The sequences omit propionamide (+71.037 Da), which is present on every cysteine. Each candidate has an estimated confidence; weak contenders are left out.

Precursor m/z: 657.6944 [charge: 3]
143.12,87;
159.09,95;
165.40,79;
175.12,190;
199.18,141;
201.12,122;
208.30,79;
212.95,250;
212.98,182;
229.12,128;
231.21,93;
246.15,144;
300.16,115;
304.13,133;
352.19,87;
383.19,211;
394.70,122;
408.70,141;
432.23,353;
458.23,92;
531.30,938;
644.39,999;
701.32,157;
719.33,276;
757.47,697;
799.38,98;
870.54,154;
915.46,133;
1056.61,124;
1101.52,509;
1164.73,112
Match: TW(ox)ITNSPVADLLIVWAR - 75%; alternatively another sequence or form - 25%
Measured neutral mass: 1970.061 Da
Fragment assignments: imm. W at 159.09; y1 at 175.12; int(DL-CO) at 201.12; int(DL) at 229.12; y2 at 246.15; int(ADL) at 300.16; b2 at 304.13; int(PVAD) at 383.19; y3 at 432.23; y4 at 531.30; y5 at 644.39; b6-H2O at 701.32; b6 at 719.33; y6 at 757.47; b7-NH3 at 799.38; y7 at 870.54; b8 at 915.46; y9 at 1056.61; b10 at 1101.52

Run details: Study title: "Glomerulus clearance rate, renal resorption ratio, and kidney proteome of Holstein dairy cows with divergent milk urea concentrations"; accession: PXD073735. In terms of species, the sample is from Bos taurus. Conditions of this sample: strain: German Holstein; material: kidney cortex and medulla; medium: total mixed ration, 15% crude protein. Enzymatic digestion was performed using trypsin. Measurements were performed with Q Exactive HF as the instrument.